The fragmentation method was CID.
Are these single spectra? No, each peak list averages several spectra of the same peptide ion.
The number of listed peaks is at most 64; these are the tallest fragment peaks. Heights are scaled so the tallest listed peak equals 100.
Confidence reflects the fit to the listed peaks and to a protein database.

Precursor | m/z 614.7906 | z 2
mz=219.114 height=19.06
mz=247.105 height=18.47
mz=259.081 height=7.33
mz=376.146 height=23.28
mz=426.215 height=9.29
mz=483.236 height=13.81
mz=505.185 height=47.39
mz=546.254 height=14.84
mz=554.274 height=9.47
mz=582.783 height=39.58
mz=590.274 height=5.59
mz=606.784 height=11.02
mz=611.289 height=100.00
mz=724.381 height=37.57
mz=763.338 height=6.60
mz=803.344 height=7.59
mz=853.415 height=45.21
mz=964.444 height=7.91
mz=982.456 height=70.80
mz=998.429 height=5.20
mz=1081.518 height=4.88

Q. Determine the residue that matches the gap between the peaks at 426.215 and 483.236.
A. With a residue mass of 57.021, glycine (G) matches the gap of 57.021.

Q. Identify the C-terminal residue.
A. Arginine, i.e. R.

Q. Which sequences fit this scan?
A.
1. M[+15.9949]VEEIGAGHGGR (0.99)

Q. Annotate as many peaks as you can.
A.
426.215  y4
483.236  y5
554.274  y6
611.289  y7
724.381  y8
853.415  y9
982.456  y10
1081.518  y11
247.105  b2
376.146  b3
505.185  b4
803.344  b8
964.444  y10-H2O
219.114  a2
582.783  precursor-CH4SO++